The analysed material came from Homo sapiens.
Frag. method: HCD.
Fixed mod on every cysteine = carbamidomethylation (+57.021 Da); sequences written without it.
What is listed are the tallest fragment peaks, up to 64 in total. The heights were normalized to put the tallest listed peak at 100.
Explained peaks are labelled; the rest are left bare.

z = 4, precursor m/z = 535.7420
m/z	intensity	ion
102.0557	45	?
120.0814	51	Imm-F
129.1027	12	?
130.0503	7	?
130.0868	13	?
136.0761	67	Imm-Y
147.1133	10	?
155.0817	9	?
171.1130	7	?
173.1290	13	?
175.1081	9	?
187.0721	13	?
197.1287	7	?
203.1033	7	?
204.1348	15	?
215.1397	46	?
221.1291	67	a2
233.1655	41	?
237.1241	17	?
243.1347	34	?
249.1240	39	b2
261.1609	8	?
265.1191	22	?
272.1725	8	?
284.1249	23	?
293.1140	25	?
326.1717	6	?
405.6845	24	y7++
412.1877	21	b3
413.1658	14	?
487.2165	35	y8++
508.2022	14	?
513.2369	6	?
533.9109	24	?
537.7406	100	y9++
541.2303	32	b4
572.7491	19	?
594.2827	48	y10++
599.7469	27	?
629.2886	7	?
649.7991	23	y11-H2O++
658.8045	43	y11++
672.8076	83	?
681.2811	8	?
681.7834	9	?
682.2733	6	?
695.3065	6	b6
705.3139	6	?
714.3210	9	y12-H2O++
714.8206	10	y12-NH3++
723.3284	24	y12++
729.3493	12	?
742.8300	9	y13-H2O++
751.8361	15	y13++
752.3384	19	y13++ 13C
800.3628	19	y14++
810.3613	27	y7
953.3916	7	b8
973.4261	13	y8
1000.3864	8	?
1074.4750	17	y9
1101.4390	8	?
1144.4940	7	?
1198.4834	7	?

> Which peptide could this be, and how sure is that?
TFYEPGEEITYSCKPGYV
Posterior probability: 90%

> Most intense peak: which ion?
That's y9++ at m/z 537.7406, in other words the last 9 residues (TYSCKPGYV), charge 2+.

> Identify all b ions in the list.
b2, b3, b4, b6 and b8.

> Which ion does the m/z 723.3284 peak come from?
m/z 723.3284 is identified as y12++, representing the last 12 residues (EEITYSCKPGYV), charge 2+.